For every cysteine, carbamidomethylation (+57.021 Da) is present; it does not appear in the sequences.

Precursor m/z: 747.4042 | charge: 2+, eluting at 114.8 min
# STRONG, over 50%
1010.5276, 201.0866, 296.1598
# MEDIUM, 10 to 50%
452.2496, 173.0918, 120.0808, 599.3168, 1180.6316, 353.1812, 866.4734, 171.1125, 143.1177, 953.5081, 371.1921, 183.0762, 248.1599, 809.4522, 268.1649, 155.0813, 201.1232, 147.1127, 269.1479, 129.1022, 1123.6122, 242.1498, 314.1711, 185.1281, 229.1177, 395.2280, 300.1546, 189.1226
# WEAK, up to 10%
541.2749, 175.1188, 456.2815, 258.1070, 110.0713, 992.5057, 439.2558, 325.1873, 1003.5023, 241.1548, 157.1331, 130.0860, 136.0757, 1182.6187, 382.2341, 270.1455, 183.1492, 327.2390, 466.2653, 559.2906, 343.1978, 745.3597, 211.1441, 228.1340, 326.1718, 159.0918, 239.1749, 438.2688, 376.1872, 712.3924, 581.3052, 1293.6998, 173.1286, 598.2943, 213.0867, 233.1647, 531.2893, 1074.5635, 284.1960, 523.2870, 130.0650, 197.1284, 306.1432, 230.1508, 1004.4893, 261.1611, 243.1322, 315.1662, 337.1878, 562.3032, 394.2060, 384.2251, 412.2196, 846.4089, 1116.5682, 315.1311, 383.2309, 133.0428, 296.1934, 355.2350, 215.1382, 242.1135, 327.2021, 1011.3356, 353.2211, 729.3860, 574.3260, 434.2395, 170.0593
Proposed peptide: EALGLGSGPLFGFTK
Conf.: secure, 99%
Modified residues: none
Elemental formula: C70H108N16O20
Calculated mass: 1492.7926 Da
Error: +0.8 ppm
Cleavages seen: 12 of 14
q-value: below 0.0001
Precursor neutral mass: 1492.794 Da
Marked peaks: 120.0808 is F immonium; 129.1022 is y1-H2O; 130.0860 is y1-NH3; 143.1177 is internal LG-CO; 147.1127 is y1; 155.0813 is internal GP; 157.1331 is internal AL-CO; 171.1125 is internal LG; 173.0918 is a2; 183.0762 is b2-H2O; 183.1492 is internal PL-CO; 185.1281 is internal AL; 201.0866 is b2; 211.1441 is internal PL; 228.1340 is internal GLG; 230.1508 is y2-H2O; 233.1647 is internal LF-CO; 242.1135 is internal SGP; 242.1498 is internal ALG; 248.1599 is y2; 261.1611 is internal LF; 268.1649 is internal GPL; 284.1960 is internal LGL; 296.1598 is b3-H2O; 306.1432 is internal GFT; 314.1711 is b3; 315.1662 is internal GLGS; 343.1978 is a4; 353.1812 is b4-H2O; 355.2350 is internal ALGL; 371.1921 is b4; 395.2280 is y3; 434.2395 is y4-H2O; 452.2496 is y4; 466.2653 is b5-H2O; 523.2870 is b6-H2O; 562.3032 is internal PLFGF; 581.3052 is y5-H2O; 599.3168 is y5; 809.4522 is y7; 866.4734 is y8; 953.5081 is y9; 1010.5276 is y10; 1123.6122 is y11; 1180.6316 is y12

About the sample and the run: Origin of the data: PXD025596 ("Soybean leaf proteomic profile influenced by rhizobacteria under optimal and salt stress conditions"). Sample: Glycine max. Recorded for this sample: material: leaf; setting: growth chamber, vermiculite; time: 28 days after planting. The digestion used trypsin. Instrument used: Q Exactive HF.